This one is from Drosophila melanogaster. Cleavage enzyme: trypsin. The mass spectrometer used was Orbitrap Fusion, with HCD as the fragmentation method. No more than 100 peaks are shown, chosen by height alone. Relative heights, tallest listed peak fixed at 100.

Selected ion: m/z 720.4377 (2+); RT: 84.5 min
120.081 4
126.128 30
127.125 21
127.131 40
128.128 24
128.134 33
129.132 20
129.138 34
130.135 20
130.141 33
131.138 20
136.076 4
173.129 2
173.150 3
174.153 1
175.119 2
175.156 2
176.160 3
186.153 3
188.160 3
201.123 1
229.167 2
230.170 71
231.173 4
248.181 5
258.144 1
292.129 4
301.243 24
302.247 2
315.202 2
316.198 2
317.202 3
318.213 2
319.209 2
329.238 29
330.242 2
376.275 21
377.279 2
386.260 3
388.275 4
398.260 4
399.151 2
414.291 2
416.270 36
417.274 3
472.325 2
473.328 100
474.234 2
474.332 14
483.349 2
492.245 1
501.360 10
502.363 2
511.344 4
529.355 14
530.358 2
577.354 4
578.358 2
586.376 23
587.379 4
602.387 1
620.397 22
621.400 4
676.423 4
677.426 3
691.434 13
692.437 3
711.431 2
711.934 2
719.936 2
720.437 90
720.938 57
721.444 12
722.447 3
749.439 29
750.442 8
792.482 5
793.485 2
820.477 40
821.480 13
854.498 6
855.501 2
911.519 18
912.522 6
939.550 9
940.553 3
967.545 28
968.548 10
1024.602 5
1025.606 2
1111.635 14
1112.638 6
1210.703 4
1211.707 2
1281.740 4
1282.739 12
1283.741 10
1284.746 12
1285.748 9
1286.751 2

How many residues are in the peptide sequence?
Residue count: 9.

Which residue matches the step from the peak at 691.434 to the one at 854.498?
Gap: 163.064 | Match: tyrosine (Y) | Residue mass: 163.063

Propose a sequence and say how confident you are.
[+229.1629]-VSIGYAFPK[+229.1629]
Chance of being right: 99%

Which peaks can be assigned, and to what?
120.081: imm. F; 126.128: reporter ion; 127.125: reporter ion; 127.131: reporter ion; 128.128: reporter ion; 128.134: reporter ion; 129.132: reporter ion; 129.138: reporter ion; 130.135: reporter ion; 130.141: reporter ion; 131.138: reporter ion; 136.076: imm. Y; 173.129: internal SI-CO; 201.123: internal SI; 230.170: cleaved tag; 231.173: cleaved tag M+1; 258.144: internal SIG; 292.129: internal GYA; 301.243: a1; 302.247: a1 M+1; 329.238: b1; 330.242: b1 M+1; 376.275: y1; 377.279: y1 M+1; 388.275: a2; 398.260: b2-H2O; 416.270: b2; 417.274: b2 M+1; 473.328: y2; 474.332: y2 M+1; 501.360: a3; 502.363: a3 M+1; 511.344: b3-H2O; 529.355: b3; 530.358: b3 M+1; 586.376: b4; 587.379: b4 M+1; 602.387: y3-H2O; 620.397: y3; 621.400: y3 M+1; 691.434: y4; 692.437: y4 M+1; 711.431: prec-H2O^2; 711.934: prec-H2O^2 M+1; 720.437: prec^2; 720.938: prec^2 M+1; 721.444: a5; 722.447: a5 M+1; 749.439: b5; 750.442: b5 M+1; 792.482: a6; 793.485: a6 M+1; 820.477: b6; 821.480: b6 M+1; 854.498: y5; 855.501: y5 M+1; 911.519: y6; 912.522: y6 M+1; 939.550: a7; 940.553: a7 M+1; 967.545: b7; 968.548: b7 M+1; 1024.602: y7; 1025.606: y7 M+1; 1111.635: y8; 1112.638: y8 M+1

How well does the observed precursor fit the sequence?
+1.3 ppm, based on a calculated m/z of 720.4368.